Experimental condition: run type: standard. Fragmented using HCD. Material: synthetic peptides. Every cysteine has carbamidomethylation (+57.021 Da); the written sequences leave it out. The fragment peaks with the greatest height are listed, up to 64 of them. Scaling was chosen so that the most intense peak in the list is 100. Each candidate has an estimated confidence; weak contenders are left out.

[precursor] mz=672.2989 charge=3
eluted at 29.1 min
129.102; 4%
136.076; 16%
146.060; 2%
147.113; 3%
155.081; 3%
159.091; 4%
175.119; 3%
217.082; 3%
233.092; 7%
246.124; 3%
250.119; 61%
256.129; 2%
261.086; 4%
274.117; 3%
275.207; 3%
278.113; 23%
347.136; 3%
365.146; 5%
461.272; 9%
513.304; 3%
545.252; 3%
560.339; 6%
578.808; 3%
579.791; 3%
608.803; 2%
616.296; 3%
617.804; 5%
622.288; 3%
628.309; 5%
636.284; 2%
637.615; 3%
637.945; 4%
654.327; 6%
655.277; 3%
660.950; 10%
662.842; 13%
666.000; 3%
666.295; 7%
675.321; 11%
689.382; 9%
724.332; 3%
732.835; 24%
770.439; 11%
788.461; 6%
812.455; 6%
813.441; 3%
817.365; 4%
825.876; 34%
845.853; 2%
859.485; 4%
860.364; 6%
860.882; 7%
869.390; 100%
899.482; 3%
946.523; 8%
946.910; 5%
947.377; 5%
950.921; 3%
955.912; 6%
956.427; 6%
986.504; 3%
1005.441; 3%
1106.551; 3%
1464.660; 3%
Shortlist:
  NYSWDDQCSAVEVGEKK - 0.99
PTMs: only the fixed ones
Elemental formula: C85H127N23O32S
Intensity explained: 73%
Backbone bonds with an ion: 14 of 16
Order taken from the database: A10-V11, G14-E15
What each peak is: {"y1-H2O": 129.102, "imm. Y": 136.076, "y1": 147.113, "imm. W": 159.091, "int. SW-CO": 246.124, "a2": 250.119, "b2-NH3": 261.086, "int. SW": 274.117, "y2": 275.207, "b2": 278.113, "b3-H2O": 347.136, "b3": 365.146, "y4": 461.272, "y5": 560.339, "y11-H2O++": 608.803, "y11++": 617.804, "parent-H2O+++": 666.295, "y12++": 675.321, "y6": 689.382, "y13++": 732.835, "y7-H2O": 770.439, "y14-NH3++": 817.365, "y14++": 825.876, "y8": 859.485, "y15-NH3++": 860.882, "y15++": 869.390, "y9": 946.523, "y16++": 950.921, "y10": 1106.551, "y13": 1464.660}